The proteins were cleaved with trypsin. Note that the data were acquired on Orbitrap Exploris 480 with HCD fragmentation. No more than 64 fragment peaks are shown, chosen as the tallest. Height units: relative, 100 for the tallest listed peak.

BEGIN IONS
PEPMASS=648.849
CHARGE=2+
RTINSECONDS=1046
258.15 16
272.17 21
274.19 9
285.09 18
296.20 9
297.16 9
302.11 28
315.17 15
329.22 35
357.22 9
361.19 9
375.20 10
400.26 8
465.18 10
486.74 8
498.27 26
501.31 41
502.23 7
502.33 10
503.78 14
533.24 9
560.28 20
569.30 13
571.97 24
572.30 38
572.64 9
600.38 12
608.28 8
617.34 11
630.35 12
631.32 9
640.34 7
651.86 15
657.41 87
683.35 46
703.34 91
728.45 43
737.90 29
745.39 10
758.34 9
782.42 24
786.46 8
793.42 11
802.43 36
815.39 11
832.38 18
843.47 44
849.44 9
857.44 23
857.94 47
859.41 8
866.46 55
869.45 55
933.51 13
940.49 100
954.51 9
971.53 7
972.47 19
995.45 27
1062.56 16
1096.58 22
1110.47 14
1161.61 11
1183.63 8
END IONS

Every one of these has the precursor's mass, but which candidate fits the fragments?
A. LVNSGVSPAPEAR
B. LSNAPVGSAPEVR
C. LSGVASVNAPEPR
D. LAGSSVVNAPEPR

Answer C: LSGVASVNAPEPR. Totals of matched b and y ions: 2 for A, 3 for B, 10 for C and 5 for D.

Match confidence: firm
Fragment matches:
258.15: b3
272.17: y2
315.17: int. SGVA
329.22: a4
357.22: b4
498.27: y4
569.30: y5
640.34: prec-17^2
683.35: y6
782.42: y7
869.45: y8
940.49: y9
1096.58: y11